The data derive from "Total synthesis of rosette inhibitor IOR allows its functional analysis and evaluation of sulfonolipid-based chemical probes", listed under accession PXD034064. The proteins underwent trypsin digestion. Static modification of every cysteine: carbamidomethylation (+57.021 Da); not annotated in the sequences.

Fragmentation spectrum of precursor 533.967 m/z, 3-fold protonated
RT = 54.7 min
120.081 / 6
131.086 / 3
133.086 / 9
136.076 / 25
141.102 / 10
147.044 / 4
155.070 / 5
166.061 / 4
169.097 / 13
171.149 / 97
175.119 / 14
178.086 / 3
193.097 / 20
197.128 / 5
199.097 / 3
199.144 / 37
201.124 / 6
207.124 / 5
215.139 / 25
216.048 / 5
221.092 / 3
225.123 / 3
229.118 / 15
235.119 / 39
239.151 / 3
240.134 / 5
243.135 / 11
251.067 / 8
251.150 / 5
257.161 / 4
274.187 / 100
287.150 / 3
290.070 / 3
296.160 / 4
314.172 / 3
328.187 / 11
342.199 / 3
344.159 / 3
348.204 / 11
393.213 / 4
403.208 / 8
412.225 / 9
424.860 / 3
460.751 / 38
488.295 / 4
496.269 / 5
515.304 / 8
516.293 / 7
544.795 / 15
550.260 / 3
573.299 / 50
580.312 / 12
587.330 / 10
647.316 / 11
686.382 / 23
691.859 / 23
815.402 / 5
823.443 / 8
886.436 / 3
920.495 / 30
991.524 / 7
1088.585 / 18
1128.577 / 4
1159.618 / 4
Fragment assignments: 175.119 y1 +R; 274.187 y2 +V; 573.299 y5 +PSD; 287.150 y5 2+; 686.382 y6 +L; 823.443 y7 +H; 412.225 y7 2+; 920.495 y8 +P; 460.751 y8 2+; 991.524 y9 +A; 496.269 y9 2+; 1088.585 y10 +P; 544.795 y10 2+; 1159.618 y11 +A; 580.312 y11 2+; 199.144 b2 +VV; 328.187 b3 +E; 257.161 y2-NH3; 171.149 a2; 141.102 int(AP-CO); 169.097 int(AP); 201.124 int(VE-CO); 207.124 int(PH-CO); 215.139 int(EI-CO); 225.123 int(EI-H2O); 229.118 int(VE); 235.119 int(PH); 240.134 int(APA); 243.135 int(EI); 251.150 int(HL); 296.160 int(EIA-H2O); 314.172 int(EIA); 348.204 int(PHL); 403.208 int(PAPH); 516.293 int(PAPHL); 647.316 int(PHLPSD)
Candidates:
1. VVEIAPAPHLPSDVR, probability 99%
Chemical formula: C72H118N20O21
Monoisotopic mass: 1598.8780 Da
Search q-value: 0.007
Protein match: Pyruvate carboxylase (PTSG_12562, F2UEH3)
Protein positions: 226-240
Taxon: Salpingoeca rosetta
Neutral mass: 1598.879 Da
Cleavage: one end was not made by the enzyme
Stretches of unproven order: P11-D13